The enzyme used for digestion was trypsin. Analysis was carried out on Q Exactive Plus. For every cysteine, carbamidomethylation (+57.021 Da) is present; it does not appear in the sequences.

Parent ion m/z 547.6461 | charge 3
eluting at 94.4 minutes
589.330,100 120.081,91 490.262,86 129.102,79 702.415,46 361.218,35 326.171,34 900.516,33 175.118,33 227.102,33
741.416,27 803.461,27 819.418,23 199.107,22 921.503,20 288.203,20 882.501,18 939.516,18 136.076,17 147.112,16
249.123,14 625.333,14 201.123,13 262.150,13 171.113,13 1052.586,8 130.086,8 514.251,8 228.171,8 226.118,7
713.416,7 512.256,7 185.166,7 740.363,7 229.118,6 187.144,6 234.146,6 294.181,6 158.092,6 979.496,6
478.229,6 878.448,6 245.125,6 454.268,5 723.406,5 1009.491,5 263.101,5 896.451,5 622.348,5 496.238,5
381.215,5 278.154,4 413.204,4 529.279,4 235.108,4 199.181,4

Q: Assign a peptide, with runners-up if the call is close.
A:
1) KVPQ[Deamidated]VSTPTLVEVSR (prob. 0.95)

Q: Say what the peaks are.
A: 158.092 is y1-NH3, 171.113 is internal-TP-CO, 175.118 is y1, 199.107 is internal-TP, 201.123 is internal-Q[Deamidated]V-CO, 227.102 is internal-PQ[Deamidated], 228.171 is b2, 229.118 is internal-Q[Deamidated]V, 245.125 is y2-NH3, 262.150 is y2, 326.171 is internal-VPQ[Deamidated], 361.218 is y3, 413.204 is internal-PQ[Deamidated]VS, 454.268 is b4, 490.262 is y4, 514.251 is internal-PQ[Deamidated]VST, 589.330 is y5, 622.348 is b6-H2O, 702.415 is y6, 713.416 is a7, 723.406 is b7-H2O, 741.416 is b7, 803.461 is y7, 882.501 is y8-H2O, 900.516 is y8, 921.503 is b9-H2O, 939.516 is b9, 1052.586 is b10